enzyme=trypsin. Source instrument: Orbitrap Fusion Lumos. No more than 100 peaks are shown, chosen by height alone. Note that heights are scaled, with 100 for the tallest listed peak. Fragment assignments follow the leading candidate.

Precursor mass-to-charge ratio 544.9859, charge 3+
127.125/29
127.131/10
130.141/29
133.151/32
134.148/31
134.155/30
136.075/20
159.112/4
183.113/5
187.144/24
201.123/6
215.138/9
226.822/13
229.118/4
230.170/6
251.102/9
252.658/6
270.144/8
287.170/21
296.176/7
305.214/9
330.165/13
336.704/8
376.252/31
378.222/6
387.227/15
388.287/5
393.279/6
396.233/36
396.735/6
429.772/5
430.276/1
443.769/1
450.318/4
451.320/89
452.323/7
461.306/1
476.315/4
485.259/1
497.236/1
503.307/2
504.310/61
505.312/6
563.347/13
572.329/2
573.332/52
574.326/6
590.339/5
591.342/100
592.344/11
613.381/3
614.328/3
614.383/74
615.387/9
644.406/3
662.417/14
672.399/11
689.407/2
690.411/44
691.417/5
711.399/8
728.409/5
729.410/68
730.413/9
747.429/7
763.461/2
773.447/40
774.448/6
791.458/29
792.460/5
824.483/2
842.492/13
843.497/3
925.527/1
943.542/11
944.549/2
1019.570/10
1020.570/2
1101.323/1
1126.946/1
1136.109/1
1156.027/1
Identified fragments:
- 127.125: tag reporter
- 127.131: tag reporter
- 130.141: tag reporter
- 133.151: tag reporter
- 134.148: tag reporter
- 134.155: tag reporter
- 136.075: Imm-Y
- 183.113: internal-VT-H2O
- 187.144: internal-TL-CO
- 201.123: internal-VT
- 215.138: internal-TL
- 229.118: internal-LD
- 305.214: tag ion
- 330.165: internal-TLD
- 376.252: b1
- 451.320: y1
- 452.323: y1 M+1
- 476.315: a2
- 504.310: b2
- 505.312: b2 M+1
- 563.347: a3
- 573.332: b3-H2O
- 591.342: b3
- 592.344: b3 M+1
- 614.383: y2
- 615.387: y2 M+1
- 662.417: a4
- 672.399: b4-H2O
- 690.411: b4
- 691.417: b4 M+1
- 711.399: y3-H2O
- 729.410: y3
- 730.413: y3 M+1
- 763.461: a5
- 773.447: b5-H2O
- 774.448: b5-H2O M+1
- 791.458: b5
- 792.460: b5 M+1
- 824.483: y4-H2O
- 842.492: y4
- 843.497: y4 M+1
- 925.527: y5-H2O
- 943.542: y5
- 944.549: y5 M+1
- 1019.570: b7
- 1020.570: b7 M+1
Possible peptides:
* [TMTpro]-AQSVTLDYK[TMTpro] (confident)
Modifications: a TMTpro tag on the N-terminus and a TMTpro tag on K9 | Precursor error: -1.3 ppm | Matched intensity: 82% | Bond coverage: 8 of 8